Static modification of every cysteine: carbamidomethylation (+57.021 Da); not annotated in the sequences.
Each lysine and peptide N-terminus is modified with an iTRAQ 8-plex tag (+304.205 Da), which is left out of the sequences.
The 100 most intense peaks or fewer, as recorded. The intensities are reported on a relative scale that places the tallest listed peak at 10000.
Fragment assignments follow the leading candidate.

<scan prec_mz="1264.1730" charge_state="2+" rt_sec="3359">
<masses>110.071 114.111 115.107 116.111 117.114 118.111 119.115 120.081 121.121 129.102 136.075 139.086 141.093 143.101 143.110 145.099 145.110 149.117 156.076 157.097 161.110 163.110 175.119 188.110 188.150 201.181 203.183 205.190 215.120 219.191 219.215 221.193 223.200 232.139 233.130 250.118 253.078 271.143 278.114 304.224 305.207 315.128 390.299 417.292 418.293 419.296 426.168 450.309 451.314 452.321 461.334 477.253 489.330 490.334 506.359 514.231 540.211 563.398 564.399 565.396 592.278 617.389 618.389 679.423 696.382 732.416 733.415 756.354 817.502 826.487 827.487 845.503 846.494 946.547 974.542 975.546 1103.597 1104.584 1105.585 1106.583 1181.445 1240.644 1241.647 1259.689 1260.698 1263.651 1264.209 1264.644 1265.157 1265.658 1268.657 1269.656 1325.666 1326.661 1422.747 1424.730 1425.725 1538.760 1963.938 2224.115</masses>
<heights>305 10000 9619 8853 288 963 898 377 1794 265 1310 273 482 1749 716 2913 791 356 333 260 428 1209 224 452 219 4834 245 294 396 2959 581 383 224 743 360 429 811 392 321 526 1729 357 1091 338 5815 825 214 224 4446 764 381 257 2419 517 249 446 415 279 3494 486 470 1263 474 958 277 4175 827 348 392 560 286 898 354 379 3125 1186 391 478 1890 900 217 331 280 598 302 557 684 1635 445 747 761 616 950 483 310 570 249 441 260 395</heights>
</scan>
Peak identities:
- 451.314: y1
- 564.399: y2
- 679.423: y3
- 826.487: y4
- 1103.597: y6
- 1259.689: y8
- 1422.747: y9
- 418.293: b1
- 489.330: b2
- 617.389: b3
- 732.416: b4
- 845.503: b5
- 974.542: b6
- 1105.585: b7
- 1268.657: b8
- 1325.666: b9
- 1424.730: b10
- 1538.760: b11
- 1963.938: b14
- 390.299: a1
- 461.334: a2
- 817.502: a5
- 946.547: a6
- 1240.644: a8
- 129.102: internal GV-CO
- 157.097: internal GV
- 250.118: internal NY-CO
- 278.114: internal NY
- 315.128: internal AQD
- 136.075: immonium Y
- 114.111: reporter
- 115.107: reporter
- 116.111: reporter
- 117.114: reporter
- 118.111: reporter
- 119.115: reporter
- 121.121: reporter
- 419.296: b1 isotope
- 452.321: y1 isotope
- 490.334: b2 isotope
- 618.389: b3 isotope
- 733.415: b4 isotope
- 827.487: y4 isotope
- 975.546: b6 isotope
- 1106.583: b7 isotope
- 1241.647: a8 isotope
- 1260.698: y8 isotope
- 1269.656: b8 isotope
- 1326.661: b9 isotope
- 1425.725: b10 isotope
Candidate peptides: {"LAQDLEMYGVNYFDIK": "99%"}
PTMs: only the fixed ones; Calculated mass: 2526.3290 Da; Precursor error: +1.0 ppm; Bond coverage: 15 of 15; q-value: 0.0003; Measured neutral mass: 2526.331 Da; Order taken from the database: none

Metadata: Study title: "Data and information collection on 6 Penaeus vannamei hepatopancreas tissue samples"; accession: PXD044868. The biological source of the sample is Penaeus vannamei. Sample conditions: material: hepatopancreas; treatment: white spot syndrome virus infection; time: 12 h post infection. The peptides come from proteins digested with trypsin. Spectrometer: Q Exactive HF.